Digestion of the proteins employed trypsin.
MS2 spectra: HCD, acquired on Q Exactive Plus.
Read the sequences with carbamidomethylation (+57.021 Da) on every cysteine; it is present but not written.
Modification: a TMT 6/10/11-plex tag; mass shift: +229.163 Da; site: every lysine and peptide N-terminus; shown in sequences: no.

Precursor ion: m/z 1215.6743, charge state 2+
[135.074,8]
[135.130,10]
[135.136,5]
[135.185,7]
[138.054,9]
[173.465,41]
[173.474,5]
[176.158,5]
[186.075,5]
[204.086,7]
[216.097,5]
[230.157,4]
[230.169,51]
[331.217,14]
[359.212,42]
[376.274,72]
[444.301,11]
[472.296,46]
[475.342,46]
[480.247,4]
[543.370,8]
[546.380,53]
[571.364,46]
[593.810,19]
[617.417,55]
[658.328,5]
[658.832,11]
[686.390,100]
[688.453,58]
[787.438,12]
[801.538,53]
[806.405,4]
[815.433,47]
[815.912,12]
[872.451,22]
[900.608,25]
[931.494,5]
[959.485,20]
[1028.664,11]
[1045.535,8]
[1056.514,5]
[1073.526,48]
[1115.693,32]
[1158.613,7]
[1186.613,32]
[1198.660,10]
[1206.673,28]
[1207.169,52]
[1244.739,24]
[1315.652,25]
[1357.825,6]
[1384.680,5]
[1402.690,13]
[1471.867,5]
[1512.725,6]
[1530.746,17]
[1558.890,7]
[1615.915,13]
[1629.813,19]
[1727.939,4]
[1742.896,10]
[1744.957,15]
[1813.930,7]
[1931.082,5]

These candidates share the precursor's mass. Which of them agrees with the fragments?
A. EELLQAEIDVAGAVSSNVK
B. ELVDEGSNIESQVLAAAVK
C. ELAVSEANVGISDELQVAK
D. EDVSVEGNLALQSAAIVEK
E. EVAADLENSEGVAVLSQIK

Which one? B, ELVDEGSNIESQVLAAAVK.

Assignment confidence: 0.99
Peak identities: SQ internal at 216.097, cleaved tag at 230.169, a1 at 331.217, b1 at 359.212, y1 at 376.274, a2 at 444.301, b2 at 472.296, y2 at 475.342, a3 at 543.370, y3 at 546.380, b3 at 571.364, y4 at 617.417, b4 at 686.390, y5 at 688.453, a5 at 787.438, y6 at 801.538, b5 at 815.433, b6 at 872.451, y7 at 900.608, a7 at 931.494, b7 at 959.485, y8 at 1028.664, a8 at 1045.535, b8 at 1073.526, y9 at 1115.693, a9 at 1158.613, b9 at 1186.613, prec-H2O++ at 1206.673, prec-NH3++ at 1207.169, y10 at 1244.739, b10 at 1315.652, y11 at 1357.825, b11-H2O at 1384.680, b11 at 1402.690, y12 at 1471.867, b12-H2O at 1512.725, b12 at 1530.746, y13 at 1558.890, y14 at 1615.915, b13 at 1629.813, y15-NH3 at 1727.939, b14 at 1742.896, y15 at 1744.957, b15 at 1813.930